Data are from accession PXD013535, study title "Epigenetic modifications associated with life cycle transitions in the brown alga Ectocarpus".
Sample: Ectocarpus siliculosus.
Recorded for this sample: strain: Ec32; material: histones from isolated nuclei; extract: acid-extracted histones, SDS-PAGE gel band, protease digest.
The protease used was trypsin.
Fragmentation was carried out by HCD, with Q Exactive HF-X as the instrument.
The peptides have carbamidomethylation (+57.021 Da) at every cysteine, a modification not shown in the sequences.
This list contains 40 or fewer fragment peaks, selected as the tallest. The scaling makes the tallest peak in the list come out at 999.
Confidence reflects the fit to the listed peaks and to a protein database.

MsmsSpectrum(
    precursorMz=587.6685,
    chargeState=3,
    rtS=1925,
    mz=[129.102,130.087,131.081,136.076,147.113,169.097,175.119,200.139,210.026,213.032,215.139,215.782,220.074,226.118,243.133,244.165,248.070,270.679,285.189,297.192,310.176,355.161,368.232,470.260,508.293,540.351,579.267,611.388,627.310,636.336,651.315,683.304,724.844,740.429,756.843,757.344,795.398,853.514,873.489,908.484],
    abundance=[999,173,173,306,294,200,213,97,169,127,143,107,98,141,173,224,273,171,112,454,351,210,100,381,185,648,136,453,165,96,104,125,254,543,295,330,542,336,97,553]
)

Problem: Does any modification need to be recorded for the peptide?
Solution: The answer is no.

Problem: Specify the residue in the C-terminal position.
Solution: K, that is, lysine.

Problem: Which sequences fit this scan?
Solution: {"GSKPQEPAIIEAPAKPK": "99%"}

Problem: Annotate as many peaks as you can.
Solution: 129.102 y1-H2O | 540.351 y5 | 908.484 b9 | 740.429 y7 | 795.398 b8 | 297.192 internal-PAK | 611.388 y6 | 853.514 y8 | 147.113 y1 | 244.165 y2 | 355.161 internal-PQE | 130.087 y1-NH3 | 270.679 y5++ | 627.310 b6 | 368.232 internal-APAK | 636.336 internal-PQEPAI

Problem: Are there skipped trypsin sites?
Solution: No, none.

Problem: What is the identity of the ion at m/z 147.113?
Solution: The peak at m/z 147.113 is assigned to y1, which represents the last residue (K), charge 1+.

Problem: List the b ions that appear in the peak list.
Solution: b6, b8 and b9.